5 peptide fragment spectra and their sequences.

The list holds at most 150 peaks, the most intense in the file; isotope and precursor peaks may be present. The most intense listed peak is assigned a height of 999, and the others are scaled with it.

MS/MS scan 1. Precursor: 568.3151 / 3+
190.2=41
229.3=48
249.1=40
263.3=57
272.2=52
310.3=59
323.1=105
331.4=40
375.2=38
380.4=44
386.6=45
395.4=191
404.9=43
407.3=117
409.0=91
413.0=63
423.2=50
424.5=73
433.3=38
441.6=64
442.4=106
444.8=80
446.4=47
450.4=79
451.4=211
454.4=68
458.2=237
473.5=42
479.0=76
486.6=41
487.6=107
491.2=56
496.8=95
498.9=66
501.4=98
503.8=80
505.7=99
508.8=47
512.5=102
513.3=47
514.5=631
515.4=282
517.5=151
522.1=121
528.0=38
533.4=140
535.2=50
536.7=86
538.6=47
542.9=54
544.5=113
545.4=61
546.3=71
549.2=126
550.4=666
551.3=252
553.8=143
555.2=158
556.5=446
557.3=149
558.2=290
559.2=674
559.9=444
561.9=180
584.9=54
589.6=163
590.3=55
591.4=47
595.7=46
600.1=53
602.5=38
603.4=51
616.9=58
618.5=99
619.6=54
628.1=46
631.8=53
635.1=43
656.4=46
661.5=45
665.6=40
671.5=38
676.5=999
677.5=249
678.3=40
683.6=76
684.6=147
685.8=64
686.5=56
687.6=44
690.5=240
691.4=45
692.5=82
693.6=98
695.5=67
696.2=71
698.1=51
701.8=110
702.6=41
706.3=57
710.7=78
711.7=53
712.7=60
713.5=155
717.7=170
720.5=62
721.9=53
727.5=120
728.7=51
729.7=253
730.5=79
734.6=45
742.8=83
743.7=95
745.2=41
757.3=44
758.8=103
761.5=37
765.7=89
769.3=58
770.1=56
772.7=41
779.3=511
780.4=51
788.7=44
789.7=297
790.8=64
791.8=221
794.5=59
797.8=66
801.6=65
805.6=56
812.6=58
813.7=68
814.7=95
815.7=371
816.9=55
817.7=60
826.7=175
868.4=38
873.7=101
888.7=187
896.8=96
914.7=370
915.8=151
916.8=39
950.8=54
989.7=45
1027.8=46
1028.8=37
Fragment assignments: 676.5 -> y6 | 514.5 -> b10++ | 779.3 -> b15++ | 815.7 -> b8 | 914.7 -> b9 | 789.7 -> y7 | 558.2 -> b11++ or y10-H2O++ | 729.7 -> b14++ | 677.5 -> y6 isotope | 458.2 -> b9++ | 395.4 -> y7++ | 888.7 -> y8 | 589.6 -> y5 | 915.8 -> b9 isotope | 684.6 -> b7 | 685.8 -> b7 isotope | 790.8 -> y7 isotope | 816.9 -> b8 isotope | 1027.8 -> b10 | 1028.8 -> b10 isotope
Match: IGTLDALMVLSDDLVK
How sure: 90%
Other contenders: none
Monoisotopic mass: 1701.9223 Da | Bonds covered: 7 of 15 | Protein match: V-type proton ATPase subunit C (SELMODRAFT_111716, D8S9Y0) | Position in protein: 49-64

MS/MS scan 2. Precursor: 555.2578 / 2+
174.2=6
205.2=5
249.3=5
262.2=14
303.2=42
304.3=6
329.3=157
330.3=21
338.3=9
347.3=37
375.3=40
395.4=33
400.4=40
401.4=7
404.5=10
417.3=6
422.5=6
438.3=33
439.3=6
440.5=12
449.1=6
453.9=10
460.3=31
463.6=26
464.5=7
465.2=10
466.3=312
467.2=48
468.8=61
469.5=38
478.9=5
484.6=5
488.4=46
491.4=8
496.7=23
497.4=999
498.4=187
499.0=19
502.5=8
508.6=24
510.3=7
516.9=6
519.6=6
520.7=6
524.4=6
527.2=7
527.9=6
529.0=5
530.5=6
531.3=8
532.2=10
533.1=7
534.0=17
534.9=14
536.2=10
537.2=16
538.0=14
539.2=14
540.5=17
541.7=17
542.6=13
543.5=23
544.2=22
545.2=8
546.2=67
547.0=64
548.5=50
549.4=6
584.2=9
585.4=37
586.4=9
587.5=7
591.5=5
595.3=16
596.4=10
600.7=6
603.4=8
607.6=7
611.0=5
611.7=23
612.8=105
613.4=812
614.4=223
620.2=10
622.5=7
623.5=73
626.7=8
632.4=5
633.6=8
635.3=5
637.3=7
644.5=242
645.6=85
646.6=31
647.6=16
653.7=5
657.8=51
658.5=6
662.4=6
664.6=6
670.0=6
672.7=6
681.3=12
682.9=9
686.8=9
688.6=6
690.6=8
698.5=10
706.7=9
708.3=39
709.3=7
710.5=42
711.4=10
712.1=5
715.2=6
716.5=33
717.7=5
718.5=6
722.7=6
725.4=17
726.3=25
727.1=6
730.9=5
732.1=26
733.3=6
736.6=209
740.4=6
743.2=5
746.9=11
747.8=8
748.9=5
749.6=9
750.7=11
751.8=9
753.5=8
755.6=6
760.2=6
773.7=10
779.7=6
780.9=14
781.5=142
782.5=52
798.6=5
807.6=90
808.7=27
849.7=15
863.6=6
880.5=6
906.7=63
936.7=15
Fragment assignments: 497.4 -> y5 | 613.4 -> b4 | 466.3 -> b3 | 644.5 -> y6 | 614.4 -> b4 isotope | 498.4 -> y5 isotope | 329.3 -> y3 | 781.5 -> b6 | 807.6 -> y7 | 645.6 -> y6 isotope | 468.8 -> y8++ | 782.5 -> b6 isotope | 467.2 -> b3 isotope | 710.5 -> b5 | 303.2 -> b2 | 400.4 -> y4 | 585.4 -> a4 | 438.3 -> a3 | 808.7 -> y7 isotope | 711.4 -> b5 isotope | 401.4 -> y4 isotope
Match: [Acetyl]-MEYFPAPGR
How sure: 99%
Other contenders: none
Monoisotopic mass: 1108.5012 Da | Bonds covered: 6 of 8

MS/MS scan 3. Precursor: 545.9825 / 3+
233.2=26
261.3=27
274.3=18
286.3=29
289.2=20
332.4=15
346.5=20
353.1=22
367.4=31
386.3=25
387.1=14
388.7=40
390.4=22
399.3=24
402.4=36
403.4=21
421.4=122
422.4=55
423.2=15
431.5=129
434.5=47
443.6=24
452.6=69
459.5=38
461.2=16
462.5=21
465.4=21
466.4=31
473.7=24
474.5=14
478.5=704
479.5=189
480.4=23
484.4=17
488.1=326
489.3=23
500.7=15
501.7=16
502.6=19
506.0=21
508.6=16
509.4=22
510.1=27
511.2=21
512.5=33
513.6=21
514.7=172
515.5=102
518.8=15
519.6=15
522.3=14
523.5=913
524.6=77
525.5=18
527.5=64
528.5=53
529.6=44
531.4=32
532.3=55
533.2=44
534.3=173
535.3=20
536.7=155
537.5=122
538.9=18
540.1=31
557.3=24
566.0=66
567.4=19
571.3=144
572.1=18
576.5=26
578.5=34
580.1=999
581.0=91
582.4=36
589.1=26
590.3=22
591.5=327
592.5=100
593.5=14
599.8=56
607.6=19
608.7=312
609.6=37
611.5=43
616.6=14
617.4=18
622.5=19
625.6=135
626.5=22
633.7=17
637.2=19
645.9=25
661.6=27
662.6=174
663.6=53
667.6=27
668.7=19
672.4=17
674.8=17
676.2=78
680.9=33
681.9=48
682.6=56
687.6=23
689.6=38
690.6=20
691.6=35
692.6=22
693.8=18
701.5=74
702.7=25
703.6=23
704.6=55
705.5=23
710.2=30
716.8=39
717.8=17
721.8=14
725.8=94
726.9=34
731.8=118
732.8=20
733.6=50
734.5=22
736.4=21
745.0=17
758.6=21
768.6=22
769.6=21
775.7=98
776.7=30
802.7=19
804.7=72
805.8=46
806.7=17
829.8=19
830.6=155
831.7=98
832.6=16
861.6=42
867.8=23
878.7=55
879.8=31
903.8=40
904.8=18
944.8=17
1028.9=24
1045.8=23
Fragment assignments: 580.1 -> b11++ | 523.5 -> b10++ | 478.5 -> y4 | 591.5 -> y5 | 488.1 -> b9++ | 608.7 -> b12++ | 479.5 -> y4 isotope | 662.6 -> y6 | 514.7 -> b10-H2O++ | 571.3 -> b11-H2O++ | 431.5 -> b8++ | 421.4 -> y3 | 731.8 -> b14++ | 592.5 -> y5 isotope | 775.7 -> y7 | 663.6 -> y6 isotope | 733.6 -> b7 | 861.6 -> b8 | 776.7 -> y7 isotope | 1045.8 -> b10 | 734.5 -> b7 isotope
Match: QHGLTPVQLALGFVR
How sure: 99%
Other contenders: none
Monoisotopic mass: 1634.9257 Da | Bonds covered: 7 of 14

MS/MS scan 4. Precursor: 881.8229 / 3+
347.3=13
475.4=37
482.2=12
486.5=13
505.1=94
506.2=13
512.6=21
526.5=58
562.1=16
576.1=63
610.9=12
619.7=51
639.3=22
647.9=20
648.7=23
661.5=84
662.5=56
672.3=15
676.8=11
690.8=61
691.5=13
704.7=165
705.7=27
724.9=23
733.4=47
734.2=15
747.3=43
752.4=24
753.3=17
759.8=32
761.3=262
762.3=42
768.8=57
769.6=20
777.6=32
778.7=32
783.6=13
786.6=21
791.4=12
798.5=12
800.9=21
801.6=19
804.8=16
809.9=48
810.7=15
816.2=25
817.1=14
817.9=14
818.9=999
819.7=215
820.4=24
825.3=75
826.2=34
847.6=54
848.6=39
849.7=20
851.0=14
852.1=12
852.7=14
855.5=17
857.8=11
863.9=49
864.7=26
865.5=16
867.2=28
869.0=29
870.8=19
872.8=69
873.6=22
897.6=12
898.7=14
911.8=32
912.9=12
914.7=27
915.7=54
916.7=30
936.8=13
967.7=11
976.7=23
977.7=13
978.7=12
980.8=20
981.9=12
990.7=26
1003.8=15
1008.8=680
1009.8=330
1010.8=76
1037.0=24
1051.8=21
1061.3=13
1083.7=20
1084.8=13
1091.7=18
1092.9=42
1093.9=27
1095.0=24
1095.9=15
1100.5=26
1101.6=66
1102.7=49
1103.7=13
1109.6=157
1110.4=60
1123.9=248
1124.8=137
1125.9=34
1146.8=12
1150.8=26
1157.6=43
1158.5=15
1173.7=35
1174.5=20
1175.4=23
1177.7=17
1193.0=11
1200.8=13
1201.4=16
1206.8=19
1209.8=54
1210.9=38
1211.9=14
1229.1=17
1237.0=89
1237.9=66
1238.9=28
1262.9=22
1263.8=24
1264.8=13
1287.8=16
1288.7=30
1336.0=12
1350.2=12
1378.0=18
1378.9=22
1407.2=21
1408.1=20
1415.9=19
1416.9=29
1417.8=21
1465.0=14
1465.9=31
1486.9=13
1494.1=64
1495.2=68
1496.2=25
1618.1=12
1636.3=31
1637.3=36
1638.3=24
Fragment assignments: 818.9 -> b15++ | 1008.8 -> y9 | 1009.8 -> y9 isotope | 761.3 -> b14++ | 1123.9 -> y10 | 704.7 -> b13++ | 1109.6 -> y20++ | 1124.8 -> y10 isotope | 505.1 -> y9++ | 1237.0 -> y11 | 1495.2 -> y14 isotope | 1494.1 -> y14 | 526.5 -> b9++ | 911.8 -> y8 | 867.2 -> b16++ | 914.7 -> b8 | 990.7 -> y9-H2O | 1150.8 -> b10 | 1051.8 -> b9 | 912.9 -> y8 isotope
Match: AVQKPIYNHVSGLLDPPELIQSPK
How sure: 99%
Other contenders: none
Monoisotopic mass: 2642.4432 Da | Bonds covered: 8 of 23 | Protein match: Phosphoribulokinase (SELMODRAFT_184990, D8T382) | Position in protein: 175-198

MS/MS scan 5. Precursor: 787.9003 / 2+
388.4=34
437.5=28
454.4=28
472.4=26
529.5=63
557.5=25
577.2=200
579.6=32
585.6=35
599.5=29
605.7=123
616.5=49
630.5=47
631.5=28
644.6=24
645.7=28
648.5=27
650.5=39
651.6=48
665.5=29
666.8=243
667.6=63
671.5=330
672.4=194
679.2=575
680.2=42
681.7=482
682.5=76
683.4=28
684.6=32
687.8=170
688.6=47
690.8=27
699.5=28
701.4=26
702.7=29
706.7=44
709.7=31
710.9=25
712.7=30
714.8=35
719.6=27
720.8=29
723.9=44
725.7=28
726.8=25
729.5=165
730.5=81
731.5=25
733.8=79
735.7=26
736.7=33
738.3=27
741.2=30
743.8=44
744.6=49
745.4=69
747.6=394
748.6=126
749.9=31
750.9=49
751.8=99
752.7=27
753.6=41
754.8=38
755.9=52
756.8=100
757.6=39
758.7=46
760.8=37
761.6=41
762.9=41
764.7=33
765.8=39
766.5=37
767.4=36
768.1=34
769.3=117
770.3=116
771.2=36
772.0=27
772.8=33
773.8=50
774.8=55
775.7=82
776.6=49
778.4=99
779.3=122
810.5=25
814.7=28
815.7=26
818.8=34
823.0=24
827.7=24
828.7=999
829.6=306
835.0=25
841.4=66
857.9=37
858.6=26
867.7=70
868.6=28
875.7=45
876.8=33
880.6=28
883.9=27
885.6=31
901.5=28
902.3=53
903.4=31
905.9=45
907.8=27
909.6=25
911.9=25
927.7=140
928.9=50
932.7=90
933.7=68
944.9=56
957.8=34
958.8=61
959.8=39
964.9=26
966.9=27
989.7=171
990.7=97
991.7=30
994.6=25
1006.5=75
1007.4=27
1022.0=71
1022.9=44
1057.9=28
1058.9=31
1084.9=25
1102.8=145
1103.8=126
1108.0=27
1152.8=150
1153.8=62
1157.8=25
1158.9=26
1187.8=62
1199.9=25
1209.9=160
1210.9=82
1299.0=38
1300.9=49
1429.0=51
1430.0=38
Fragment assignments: 828.7 -> y7 | 679.2 -> y12++ | 747.6 -> b7 | 829.6 -> y7 isotope | 577.2 -> y10++ | 729.5 -> b7-H2O | 1209.9 -> y11 | 1152.8 -> y10 | 927.7 -> y8 | 748.6 -> b7 isotope | 605.7 -> y11++ | 779.3 -> precursor-H2O++ | 1210.9 -> y11 isotope | 1153.8 -> y10 isotope | 1187.8 -> b11 | 928.9 -> y8 isotope | 1300.9 -> b12 | 616.5 -> y5 | 630.5 -> b6-H2O | 388.4 -> y3 | 599.5 -> y5-NH3 | 648.5 -> b6
Match: SMFGPQVPDEVLQK
How sure: 99%
Other contenders: none
Monoisotopic mass: 1573.7810 Da | Bonds covered: 8 of 13

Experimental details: The sample is from Selaginella moellendorffii. The enzyme used for digestion was trypsin. Run on Orbitrap Fusion Lumos. Fragment tolerance: 0.5 m/z.